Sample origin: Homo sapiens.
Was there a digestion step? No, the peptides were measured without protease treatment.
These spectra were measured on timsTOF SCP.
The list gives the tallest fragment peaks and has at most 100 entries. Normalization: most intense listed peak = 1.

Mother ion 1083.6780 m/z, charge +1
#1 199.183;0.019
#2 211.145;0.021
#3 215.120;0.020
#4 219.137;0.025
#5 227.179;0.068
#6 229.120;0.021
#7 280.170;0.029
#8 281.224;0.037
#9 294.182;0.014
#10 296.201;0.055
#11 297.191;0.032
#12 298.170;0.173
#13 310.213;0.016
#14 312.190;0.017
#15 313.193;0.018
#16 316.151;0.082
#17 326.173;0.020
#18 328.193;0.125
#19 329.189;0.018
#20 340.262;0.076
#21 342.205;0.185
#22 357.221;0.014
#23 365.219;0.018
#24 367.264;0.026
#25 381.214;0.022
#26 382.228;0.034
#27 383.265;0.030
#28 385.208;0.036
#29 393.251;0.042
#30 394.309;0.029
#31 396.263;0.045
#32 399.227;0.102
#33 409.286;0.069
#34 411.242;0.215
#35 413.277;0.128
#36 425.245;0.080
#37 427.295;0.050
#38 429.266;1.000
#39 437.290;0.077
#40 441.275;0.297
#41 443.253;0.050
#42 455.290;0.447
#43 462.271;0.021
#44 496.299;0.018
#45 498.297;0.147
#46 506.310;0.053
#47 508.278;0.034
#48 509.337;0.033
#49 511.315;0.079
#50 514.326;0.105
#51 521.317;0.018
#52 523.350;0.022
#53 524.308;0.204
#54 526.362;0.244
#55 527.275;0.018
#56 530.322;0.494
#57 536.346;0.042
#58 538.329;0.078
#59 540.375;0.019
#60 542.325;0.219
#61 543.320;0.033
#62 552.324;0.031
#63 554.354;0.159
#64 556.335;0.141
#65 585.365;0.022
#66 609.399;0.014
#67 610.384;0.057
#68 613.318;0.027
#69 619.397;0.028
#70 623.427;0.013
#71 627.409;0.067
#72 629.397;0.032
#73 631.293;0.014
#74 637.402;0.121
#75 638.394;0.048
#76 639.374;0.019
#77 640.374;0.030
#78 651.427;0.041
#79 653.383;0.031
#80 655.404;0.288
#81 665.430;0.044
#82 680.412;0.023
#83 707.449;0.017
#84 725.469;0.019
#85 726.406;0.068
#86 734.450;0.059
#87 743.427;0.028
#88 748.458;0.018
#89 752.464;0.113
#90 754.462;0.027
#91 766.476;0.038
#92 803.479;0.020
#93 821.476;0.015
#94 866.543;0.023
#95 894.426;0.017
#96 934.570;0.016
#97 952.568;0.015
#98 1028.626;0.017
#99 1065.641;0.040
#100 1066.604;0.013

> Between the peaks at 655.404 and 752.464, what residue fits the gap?
The two peaks differ by 97.060; this matches proline (P), residue mass 97.053.

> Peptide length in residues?
A total of 10 residues.

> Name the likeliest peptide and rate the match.
LLLDVTPLSL
Match probability: 99%

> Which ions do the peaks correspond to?
y2 (219.137), y4 (429.266), y5 (530.322), y6 (629.397), b2 (227.179), b3 (340.262), b4 (455.290), b5 (554.354), b6 (655.404), b7 (752.464), b9 (952.568), y7-H2O (726.406), b5-H2O (536.346), b6-H2O (637.402), b7-H2O (734.450), b9-H2O (934.570), a2 (199.183), a4 (427.295), a5 (526.362), a6 (627.409), p-H2O (1065.641), p-NH3 (1066.604), internal-PL (211.145), internal-LD (229.120), internal-TPL-H2O (294.182), internal-TPL (312.190), internal-DVT (316.151), internal-LDV (328.193), internal-LLD (342.205), internal-TPLS (399.227), internal-LLDV (441.275)

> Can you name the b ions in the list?
b2, b3, b4, b5, b6, b7 and b9.

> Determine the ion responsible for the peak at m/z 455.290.
The ion b4 accounts for m/z 455.290: the first 4 residues (LLLD), charge 1+.